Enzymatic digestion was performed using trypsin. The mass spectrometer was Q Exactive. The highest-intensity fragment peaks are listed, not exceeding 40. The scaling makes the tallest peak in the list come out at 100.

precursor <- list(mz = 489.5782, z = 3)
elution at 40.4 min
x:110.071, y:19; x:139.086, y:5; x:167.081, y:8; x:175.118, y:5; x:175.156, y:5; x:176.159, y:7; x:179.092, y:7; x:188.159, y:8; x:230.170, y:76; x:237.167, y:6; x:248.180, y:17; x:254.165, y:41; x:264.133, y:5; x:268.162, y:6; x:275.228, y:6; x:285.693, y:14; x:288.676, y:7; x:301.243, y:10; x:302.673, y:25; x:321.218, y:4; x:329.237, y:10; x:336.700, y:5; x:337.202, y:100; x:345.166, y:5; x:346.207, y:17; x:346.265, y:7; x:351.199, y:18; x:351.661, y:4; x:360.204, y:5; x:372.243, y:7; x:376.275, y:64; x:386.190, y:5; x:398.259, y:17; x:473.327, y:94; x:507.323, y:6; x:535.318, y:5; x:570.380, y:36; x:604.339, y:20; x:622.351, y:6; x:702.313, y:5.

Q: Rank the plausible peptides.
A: {"(tmt)-VS(ph)HS(ph)PPPK(tmt)": "99%"}

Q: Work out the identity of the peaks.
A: 110.071 (H immonium) | 230.170 (whole tag) | 237.167 (y2^2+) | 268.162 (b3-H3PO4^2+) | 285.693 (y3^2+) | 301.243 (a1) | 329.237 (b1) | 351.661 (b4-H3PO4^2+) | 376.275 (y1) | 398.259 (b2-H3PO4) | 473.327 (y2) | 535.318 (b3-H3PO4) | 570.380 (y3) | 702.313 (b4-H3PO4)

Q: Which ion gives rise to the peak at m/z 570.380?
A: For m/z 570.380, the assignment is y3: the last 3 residues (PPK), charge 1+.

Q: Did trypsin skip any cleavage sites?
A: No, none.

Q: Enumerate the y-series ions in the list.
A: y1, y2 and y3.